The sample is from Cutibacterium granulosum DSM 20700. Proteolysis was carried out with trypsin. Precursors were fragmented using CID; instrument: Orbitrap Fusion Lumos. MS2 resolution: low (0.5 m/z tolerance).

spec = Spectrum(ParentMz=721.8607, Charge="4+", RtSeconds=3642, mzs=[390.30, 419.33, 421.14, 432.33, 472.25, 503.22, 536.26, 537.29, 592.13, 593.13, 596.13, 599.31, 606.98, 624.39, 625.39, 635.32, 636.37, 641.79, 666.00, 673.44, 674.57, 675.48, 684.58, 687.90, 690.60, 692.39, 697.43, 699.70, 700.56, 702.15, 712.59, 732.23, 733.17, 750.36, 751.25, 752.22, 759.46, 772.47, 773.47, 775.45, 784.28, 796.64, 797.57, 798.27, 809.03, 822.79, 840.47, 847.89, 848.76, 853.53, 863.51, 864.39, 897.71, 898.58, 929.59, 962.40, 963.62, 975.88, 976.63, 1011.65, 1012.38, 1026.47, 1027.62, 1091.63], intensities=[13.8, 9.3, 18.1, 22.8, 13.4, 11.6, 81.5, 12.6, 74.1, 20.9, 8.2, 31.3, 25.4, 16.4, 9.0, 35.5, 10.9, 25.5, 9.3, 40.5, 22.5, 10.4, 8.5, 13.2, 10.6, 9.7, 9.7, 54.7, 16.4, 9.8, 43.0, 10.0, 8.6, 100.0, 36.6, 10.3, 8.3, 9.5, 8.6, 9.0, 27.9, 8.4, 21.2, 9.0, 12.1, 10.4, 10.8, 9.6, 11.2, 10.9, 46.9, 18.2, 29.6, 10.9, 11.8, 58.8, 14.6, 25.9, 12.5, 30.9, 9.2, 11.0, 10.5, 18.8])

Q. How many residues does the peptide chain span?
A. A total of 26 residues.

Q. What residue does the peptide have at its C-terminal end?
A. The residue is arginine (R).

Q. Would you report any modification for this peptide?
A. Nope.

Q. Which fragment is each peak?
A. 421.14 (y3+); 536.26 (y4+); 635.32 (y5+); 750.36 (y6+); 863.51 (y7+); 1091.63 (y9+); 503.22 (b4+); 606.98 (b11++); 699.70 (b13++); 797.57 (b15++); 847.89 (b16++); 897.71 (b17++); 1011.65 (b19++); 712.59 (b20+++); 962.40 (y8+ or b18++); 537.29 (y4+ 13C); 636.37 (y5+ 13C); 751.25 (y6+ 13C); 864.39 (y7+ 13C)

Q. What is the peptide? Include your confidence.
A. HIDHPGEVVEVGQPVTVEVLDVDMDR - firm, 99%

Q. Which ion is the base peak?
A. m/z 750.36 corresponds to y6+, i.e. the last 6 residues (DVDMDR), charge 1+.

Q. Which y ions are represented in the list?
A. y3, y4, y5, y6, y7 and y9.

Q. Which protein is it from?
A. Small ribosomal subunit protein bS1 (rpsA, U1GH13), residues 262 to 287.